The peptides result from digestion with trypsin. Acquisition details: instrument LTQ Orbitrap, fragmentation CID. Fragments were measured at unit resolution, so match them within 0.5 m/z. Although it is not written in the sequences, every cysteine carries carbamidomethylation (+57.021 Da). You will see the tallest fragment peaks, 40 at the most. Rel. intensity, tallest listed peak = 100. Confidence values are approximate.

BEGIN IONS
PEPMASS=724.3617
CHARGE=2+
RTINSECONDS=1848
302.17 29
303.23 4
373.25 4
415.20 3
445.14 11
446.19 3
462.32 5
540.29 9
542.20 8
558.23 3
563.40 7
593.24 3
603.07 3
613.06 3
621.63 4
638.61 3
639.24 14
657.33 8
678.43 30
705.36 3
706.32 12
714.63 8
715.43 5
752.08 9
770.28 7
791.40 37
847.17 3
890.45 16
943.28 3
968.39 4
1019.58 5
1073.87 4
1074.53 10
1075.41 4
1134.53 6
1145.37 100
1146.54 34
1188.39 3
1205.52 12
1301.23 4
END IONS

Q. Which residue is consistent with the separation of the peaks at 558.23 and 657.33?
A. gap=99.10; residue=valine (V); residue mass=99.07

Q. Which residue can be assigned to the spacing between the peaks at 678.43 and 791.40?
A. gap=112.97; residue=leucine or isoleucine (L/I); residue mass=113.08

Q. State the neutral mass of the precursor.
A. It comes to 1446.709 Da, via (m/z − 1.00728) × 2.

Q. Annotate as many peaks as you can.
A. y4 at 462.32 | y5 +T at 563.40 | y6 +D at 678.43 | y7 +I at 791.40 | y8 +V at 890.45 | y9 +E at 1019.58 | y10 +D at 1134.53 | y11 +A at 1205.52 | b5 at 558.23 | b6 +V at 657.33 | b7 +I at 770.28 | b11 at 1188.39 | y4-NH3 at 445.14 | b5-H2O at 540.29 | b6-H2O at 639.24 | b9-H2O at 968.39 | y4-NH3 13C at 446.19

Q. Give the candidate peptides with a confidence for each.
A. EIADEVIDTSDIK 0.99

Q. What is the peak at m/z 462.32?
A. The ion at m/z 462.32 is y4, corresponding to the last 4 residues (SDIK), charge 1+.

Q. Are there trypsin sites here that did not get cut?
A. No site was missed.

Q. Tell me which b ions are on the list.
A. b5, b6, b7 and b11.